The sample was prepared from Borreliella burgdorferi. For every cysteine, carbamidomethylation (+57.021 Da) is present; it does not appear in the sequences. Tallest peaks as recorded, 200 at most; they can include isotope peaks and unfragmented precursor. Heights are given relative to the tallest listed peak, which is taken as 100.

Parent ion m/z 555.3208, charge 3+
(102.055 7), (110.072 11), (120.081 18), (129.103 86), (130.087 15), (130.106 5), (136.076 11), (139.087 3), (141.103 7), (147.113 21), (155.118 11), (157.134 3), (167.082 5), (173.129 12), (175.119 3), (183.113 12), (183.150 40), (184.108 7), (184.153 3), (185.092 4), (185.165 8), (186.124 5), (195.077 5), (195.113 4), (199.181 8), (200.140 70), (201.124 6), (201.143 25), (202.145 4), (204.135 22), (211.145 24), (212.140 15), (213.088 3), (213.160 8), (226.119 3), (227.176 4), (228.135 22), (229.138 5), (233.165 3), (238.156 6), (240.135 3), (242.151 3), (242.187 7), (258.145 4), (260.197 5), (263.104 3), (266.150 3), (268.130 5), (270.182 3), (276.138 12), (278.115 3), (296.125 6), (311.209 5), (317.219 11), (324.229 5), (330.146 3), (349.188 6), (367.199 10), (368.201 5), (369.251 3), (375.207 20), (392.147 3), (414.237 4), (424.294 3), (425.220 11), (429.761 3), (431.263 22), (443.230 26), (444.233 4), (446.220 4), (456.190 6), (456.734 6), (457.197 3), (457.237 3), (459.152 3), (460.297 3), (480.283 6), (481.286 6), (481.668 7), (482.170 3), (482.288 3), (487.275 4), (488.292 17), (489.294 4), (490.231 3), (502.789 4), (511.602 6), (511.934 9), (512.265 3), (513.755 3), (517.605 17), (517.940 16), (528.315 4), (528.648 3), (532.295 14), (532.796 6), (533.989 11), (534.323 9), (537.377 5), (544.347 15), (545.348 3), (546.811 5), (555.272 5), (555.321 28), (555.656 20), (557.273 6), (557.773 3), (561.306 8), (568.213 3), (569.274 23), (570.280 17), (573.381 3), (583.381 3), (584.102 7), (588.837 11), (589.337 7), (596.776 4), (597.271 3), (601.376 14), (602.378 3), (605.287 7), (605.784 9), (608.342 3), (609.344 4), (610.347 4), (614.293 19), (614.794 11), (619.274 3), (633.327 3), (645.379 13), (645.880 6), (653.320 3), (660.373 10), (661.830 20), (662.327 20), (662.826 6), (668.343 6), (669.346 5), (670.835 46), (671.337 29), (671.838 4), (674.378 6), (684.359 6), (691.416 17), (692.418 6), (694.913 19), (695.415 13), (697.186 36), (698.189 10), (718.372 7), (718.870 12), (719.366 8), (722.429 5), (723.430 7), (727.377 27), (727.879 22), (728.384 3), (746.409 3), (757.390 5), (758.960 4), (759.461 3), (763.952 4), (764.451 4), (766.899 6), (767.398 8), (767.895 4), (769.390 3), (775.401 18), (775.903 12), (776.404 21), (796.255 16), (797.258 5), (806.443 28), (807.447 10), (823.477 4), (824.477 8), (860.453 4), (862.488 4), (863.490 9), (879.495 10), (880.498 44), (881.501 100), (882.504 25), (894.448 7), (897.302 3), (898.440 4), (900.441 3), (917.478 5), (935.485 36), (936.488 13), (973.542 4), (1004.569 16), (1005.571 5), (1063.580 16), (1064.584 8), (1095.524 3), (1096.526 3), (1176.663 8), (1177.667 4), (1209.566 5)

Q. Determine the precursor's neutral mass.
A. It comes to 1662.941 Da, via (m/z − 1.00728) × 3.

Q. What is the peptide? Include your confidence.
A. M(+15.99)KVILKEDFINLGK
Conf.: near certain

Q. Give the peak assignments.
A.
- 147.113: y1
- 204.135: y2
- 317.219: y3
- 431.263: y4
- 544.347: y5
- 691.416: y6
- 806.443: y7
- 935.485: y8
- 1063.580: y9
- 532.295: y9²⁺
- 1176.663: y10
- 588.837: y10²⁺
- 645.379: y11²⁺
- 694.913: y12²⁺
- 758.960: y13²⁺
- 276.138: b2
- 375.207: b3
- 488.292: b4
- 601.376: b5
- 429.761: b7²⁺
- 973.542: b8
- 487.275: b8²⁺
- 674.378: b11²⁺
- 129.103: y1-H2O
- 130.087: y1-NH3
- 186.124: y2-H2O
- 414.237: y4-NH3
- 917.478: y8-H2O
- 212.140: b2-CH4SO
- 311.209: b3-CH4SO
- 424.294: b4-CH4SO
- 537.377: b5-CH4SO
- 608.342: b10-H2O²⁺
- 460.297: a4
- 573.381: a5
- 533.989: prec-CH4SO³⁺
- 555.321: prec³⁺
- 392.147: int. EDF
- 490.231: int. DFIN
- 102.055: imm E
- 120.081: imm F
- 130.106: y1-H2O 13C
- 489.294: b4 13C
- 532.796: y9²⁺ 13C
- 534.323: prec-CH4SO³⁺ 13C
- 545.348: y5 13C
- 555.656: prec³⁺ 13C
- 589.337: y10²⁺ 13C
- 602.378: b5 13C
- 645.880: y11²⁺ 13C
- 692.418: y6 13C
- 695.415: y12²⁺ 13C
- 759.461: y13²⁺ 13C
- 807.447: y7 13C
- 936.488: y8 13C
- 1064.584: y9 13C
- 1177.667: y10 13C

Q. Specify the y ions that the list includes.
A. y1, y2, y3, y4, y5, y6, y7, y8, y9, y10, y11, y12 and y13.

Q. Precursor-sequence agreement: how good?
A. Against the calculated m/z of 555.3199, the error is +1.6 ppm.